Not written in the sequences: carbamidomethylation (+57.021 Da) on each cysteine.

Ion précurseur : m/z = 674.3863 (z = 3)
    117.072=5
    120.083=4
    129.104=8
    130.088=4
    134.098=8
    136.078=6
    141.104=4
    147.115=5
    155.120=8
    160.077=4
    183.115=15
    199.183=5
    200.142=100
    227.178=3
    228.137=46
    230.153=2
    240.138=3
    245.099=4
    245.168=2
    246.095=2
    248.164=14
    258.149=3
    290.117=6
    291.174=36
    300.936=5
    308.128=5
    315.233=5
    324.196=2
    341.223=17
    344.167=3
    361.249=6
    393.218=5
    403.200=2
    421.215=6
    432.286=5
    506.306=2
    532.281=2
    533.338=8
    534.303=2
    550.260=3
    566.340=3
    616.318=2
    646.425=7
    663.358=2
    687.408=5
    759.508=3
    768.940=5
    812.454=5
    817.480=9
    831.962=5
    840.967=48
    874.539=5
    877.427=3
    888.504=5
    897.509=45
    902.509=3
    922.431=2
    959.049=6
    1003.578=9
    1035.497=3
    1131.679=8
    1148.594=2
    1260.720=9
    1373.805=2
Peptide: NLIGSYIEKEDILTALTK
How sure: very high
Close rivals: none in contention
Formula: C91H153N21O30
Monoisotopic mass: 2020.1092 Da
Precursor error: +13.8 ppm
Explained intensity: 73%
Backbone bonds with an ion: 16 of 17
Protein: Helicase-exonuclease AddAB subunit AddB (addB, A0AAW9K0A0)
Position in protein: 181-198
Protein's organism: Carnobacterium maltaromaticum
Observed mass: 2020.137 Da
Matched peaks: {"y1-H2O": 129.104, "y1-NH3": 130.088, "Y immonium": 136.078, "y1": 147.115, "internal LI-CO": 199.183, "a2": 200.142, "internal LI": 227.178, "b2": 228.137, "y2-H2O": 230.153, "internal EK-H2O": 240.138, "y2": 248.164, "internal EK": 258.149, "internal GSY-H2O": 290.117, "internal GSY": 308.128, "b3-NH3": 324.196, "b3": 341.223, "y3": 361.249, "internal IGSY": 421.215, "y4": 432.286, "y5": 533.338, "internal YIEK": 534.303, "y10++": 566.340, "y6": 646.425, "y12++": 687.408, "y7": 759.508, "y13++": 768.940, "y14++": 812.454, "y15-H2O++": 831.962, "y15++": 840.967, "y8": 874.539, "y16-H2O++": 888.504, "y16++": 897.509, "y9": 1003.578, "y10": 1131.679, "y11": 1260.720, "y12": 1373.805}

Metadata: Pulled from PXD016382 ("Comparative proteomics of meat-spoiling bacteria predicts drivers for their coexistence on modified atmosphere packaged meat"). Sample conditions: material: bacterial cells; medium: meat simulation medium; time: exponential growth phase. Proteolytic enzyme: trypsin. Which instrument and fragmentation? Q Exactive HF-X and HCD.